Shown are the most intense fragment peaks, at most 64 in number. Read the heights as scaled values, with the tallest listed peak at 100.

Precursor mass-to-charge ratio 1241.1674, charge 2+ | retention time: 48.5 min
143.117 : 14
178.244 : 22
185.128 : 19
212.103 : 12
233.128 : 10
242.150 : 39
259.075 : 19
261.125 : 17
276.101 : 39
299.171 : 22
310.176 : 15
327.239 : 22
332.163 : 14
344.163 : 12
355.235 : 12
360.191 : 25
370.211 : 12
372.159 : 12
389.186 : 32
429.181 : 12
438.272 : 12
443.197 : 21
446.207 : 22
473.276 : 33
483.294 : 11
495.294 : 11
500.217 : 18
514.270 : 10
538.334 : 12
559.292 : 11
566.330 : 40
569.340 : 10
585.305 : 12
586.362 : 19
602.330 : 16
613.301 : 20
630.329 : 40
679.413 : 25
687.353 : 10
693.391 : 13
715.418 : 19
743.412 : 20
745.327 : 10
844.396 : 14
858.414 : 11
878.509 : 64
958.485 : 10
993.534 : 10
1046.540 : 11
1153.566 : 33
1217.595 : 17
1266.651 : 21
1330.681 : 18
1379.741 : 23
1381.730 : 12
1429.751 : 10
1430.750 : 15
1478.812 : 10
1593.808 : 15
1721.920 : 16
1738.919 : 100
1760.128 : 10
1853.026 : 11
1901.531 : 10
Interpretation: ALGIQM[Oxidation]IPYVLIC[Carbamidomethyl]DGKGNIVYK, probability 0.99
Modified residues: oxidation on M6 and carbamidomethylation on C13
Formula: C113H185N27O31S2
Theoretical neutral mass: 2480.3171 Da
Matched intensity: 59%
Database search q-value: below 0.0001
Order taken from the database: A1-L2, P8-Y9, G15-K16, G17-V20, Y21-K22
Identified fragments: 185.128 [b2]; 242.150 [b3]; 299.171 [internal GIQ]; 310.176 [y2]; 327.239 [a4]; 355.235 [b4]; 360.191 [internal PYV]; 389.186 [internal IQM[Oxidation]]; 446.207 [internal GIQM[Oxidation]]; 473.276 [internal IPYV]; 483.294 [b5]; 566.330 [b6-CH4SO]; 586.362 [internal PYVLI]; 602.330 [a6]; 613.301 [b6-NH3]; 630.329 [b6]; 679.413 [b7-CH4SO]; 693.391 [y6]; 715.418 [a7]; 743.412 [b7]; 878.509 [y8]; 993.534 [y9]; 1153.566 [y10]; 1266.651 [y11]; 1379.741 [y12]; 1478.812 [y13]; 1738.919 [y15]

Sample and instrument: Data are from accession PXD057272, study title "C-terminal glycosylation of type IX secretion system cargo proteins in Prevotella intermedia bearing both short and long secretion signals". Organism: Prevotella intermedia ATCC 25611 = DSM 20706. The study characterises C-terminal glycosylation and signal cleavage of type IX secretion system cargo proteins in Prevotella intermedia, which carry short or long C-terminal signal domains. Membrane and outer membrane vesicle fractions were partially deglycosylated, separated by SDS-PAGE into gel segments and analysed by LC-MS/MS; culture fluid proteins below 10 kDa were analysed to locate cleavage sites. Conditions of this sample: strain: ATCC 25611; medium: brain-heart infusion and tryptic soy broth with hemin, vitamin K and cysteine; time: 24 h growth. The peptides come from proteins digested with trypsin. The spectra were recorded on Orbitrap Fusion Lumos.